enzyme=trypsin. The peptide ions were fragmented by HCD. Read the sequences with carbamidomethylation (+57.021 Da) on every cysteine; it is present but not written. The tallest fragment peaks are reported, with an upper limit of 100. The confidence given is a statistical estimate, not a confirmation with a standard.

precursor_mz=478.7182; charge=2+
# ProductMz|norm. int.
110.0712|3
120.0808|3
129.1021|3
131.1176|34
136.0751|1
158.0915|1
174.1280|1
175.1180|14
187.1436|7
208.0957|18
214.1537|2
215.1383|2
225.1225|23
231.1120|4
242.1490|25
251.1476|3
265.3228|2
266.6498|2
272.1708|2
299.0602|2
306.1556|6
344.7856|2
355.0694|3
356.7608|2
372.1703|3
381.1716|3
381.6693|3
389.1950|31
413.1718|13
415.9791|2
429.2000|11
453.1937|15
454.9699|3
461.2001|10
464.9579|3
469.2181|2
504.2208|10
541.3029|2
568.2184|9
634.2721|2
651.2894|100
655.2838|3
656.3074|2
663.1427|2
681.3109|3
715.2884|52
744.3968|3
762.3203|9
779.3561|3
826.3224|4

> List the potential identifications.
LQFDM(ox)MR (confidence 90%) or LQFDMM(ox)R (confidence 10%)

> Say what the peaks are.
651.2894 (y5-CH4SO), 715.2884 (y5), 389.1950 (y3-CH4SO), 242.1490 (b2), 225.1225 (b2-NH3), 453.1937 (y3), 175.1180 (y1), 413.1718 (y6-H2O++), 504.2208 (y4-CH4SO), 568.2184 (y4), 306.1556 (y2), 826.3224 (y6-NH3), 120.0808 (immonium F), 214.1537 (a2), 158.0915 (y1-NH3)

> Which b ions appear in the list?
b2.

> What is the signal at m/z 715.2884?
The signal at m/z 715.2884 corresponds to y5, namely the last 5 residues (FDMMR), charge 1+.